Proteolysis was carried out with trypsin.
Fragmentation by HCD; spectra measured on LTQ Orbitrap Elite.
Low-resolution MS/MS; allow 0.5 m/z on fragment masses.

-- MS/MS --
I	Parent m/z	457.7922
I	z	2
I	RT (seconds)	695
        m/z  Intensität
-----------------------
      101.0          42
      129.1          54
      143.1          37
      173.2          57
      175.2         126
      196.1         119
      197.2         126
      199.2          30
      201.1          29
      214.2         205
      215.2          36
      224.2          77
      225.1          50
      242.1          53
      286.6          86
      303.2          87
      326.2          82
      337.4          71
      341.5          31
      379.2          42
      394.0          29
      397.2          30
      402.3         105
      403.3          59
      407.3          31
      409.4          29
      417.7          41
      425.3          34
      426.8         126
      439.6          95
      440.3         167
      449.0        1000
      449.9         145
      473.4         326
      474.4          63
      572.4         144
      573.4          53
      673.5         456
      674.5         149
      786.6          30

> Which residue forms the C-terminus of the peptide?
Arginine [R].

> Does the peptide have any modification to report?
Nope.

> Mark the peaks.
175.2 -> y1+ +R, 303.2 -> y2+ +K, 402.3 -> y3+ +V, 473.4 -> y4+ +A, 572.4 -> y5+ +V, 286.6 -> y5++, 673.5 -> y6+ +T, 337.4 -> y6++, 786.6 -> y7+ +L, 394.0 -> y7++, 242.1 -> b2+ +QL, 224.2 -> b2-H2O+, 326.2 -> b3-NH3+, 425.3 -> b4-NH3+, 101.0 -> a1+, 214.2 -> a2+, 449.0 -> parent-H2O++, 474.4 -> y4+ iso1, 573.4 -> y5+ iso1, 674.5 -> y6+ iso1

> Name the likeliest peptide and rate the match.
1. QLTVAVKR: almost certain, 99%